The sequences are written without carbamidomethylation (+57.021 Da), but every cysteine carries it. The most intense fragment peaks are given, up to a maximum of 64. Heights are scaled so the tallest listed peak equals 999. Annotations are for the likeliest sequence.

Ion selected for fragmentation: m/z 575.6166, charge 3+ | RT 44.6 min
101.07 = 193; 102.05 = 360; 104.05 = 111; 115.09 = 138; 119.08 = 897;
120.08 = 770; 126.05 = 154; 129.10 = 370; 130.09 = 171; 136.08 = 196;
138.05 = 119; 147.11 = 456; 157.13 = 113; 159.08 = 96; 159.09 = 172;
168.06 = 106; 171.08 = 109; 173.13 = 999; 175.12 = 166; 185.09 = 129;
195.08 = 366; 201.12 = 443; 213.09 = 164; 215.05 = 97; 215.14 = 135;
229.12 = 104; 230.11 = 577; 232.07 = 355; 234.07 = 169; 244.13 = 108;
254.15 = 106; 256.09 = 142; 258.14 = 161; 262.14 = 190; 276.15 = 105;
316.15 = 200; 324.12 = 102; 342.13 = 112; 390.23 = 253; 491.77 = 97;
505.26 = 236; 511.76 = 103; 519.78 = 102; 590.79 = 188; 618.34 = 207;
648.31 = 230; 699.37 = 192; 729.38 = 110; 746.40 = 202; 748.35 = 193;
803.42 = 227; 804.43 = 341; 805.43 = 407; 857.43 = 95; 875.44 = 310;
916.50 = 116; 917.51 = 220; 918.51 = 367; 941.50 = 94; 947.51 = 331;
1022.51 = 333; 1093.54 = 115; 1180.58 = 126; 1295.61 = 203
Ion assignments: y1 = 147.11, y2 = 262.14, y3 = 390.23, y4 = 505.26, y5 = 618.34, y6 = 746.40, y7 = 875.44, y8 = 1022.51, y8++ = 511.76, y9 = 1093.54, y10 = 1180.58, y10++ = 590.79, y11 = 1295.61, y11++ = 648.31, b2 = 230.11, y1-H2O = 129.10, y1-NH3 = 130.09, y2-H2O = 244.13, y6-NH3 = 729.38, y7-H2O = 857.43, b2-NH3 = 213.09, internal-SLD = 316.15, Q immonium = 101.07, E immonium = 102.05, F immonium = 120.08
Proposed sequence: TQSLDSAFEQLDKDK (prob. 99%)
Modifications: none
Theoretical neutral mass: 1723.8265 Da
Mass error: +0.9 ppm
Matched intensity: 42%
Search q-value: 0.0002
Neutral mass: 1723.828 Da
Specificity: one end was not made by the enzyme

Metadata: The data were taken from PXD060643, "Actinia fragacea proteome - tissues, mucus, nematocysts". The analysed material came from Actinia fragacea. Recorded for this sample: extract: SDT buffer protein extract, trypsin digest. Protein digestion was performed with trypsin. The experiment used Q Exactive HF as its mass spectrometer.